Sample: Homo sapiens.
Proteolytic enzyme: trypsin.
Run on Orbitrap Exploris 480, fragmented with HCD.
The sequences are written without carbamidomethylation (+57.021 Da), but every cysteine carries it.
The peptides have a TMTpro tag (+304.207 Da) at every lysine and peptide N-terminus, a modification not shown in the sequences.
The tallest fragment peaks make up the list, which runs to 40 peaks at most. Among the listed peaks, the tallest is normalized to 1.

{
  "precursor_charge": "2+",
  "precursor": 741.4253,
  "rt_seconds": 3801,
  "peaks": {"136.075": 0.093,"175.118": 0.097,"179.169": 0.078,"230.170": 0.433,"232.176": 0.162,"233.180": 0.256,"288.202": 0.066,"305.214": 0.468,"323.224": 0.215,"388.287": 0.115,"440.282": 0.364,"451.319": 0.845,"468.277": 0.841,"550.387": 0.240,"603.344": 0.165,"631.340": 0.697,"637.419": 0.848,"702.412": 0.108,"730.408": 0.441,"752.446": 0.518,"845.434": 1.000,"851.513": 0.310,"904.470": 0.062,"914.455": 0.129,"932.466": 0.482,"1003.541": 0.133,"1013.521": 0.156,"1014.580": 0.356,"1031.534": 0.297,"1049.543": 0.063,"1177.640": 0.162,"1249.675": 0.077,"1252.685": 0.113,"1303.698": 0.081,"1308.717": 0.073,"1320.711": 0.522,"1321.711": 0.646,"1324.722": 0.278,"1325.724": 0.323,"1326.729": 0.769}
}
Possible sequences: {"YYVDSVK": "confident, 99%"}
Modified residues: only the fixed ones
Molecular formula: C57[13C]14H110N10[15N]4O19
Monoisotopic mass: 1480.8423 Da
Bond coverage: 6 of 6
Protein match: Immunoglobulin heavy variable 3-7 (IGHV3-7, P01780)
Measured neutral mass: 1480.836 Da
Fragment ions: immonium Y (136.08); intact tag (305.21); a1 (440.28); y1 (451.32); b1 (468.28); y2 (550.39); a2 (603.34); b2 (631.34); y3 (637.42); a3 (702.41); b3 (730.41); y4 (752.45); b4 (845.43); y5 (851.51); a5 (904.47); b5-H2O (914.46); b5 (932.47); a6 (1003.54); b6-H2O (1013.52); y6 (1014.58); b6 (1031.53)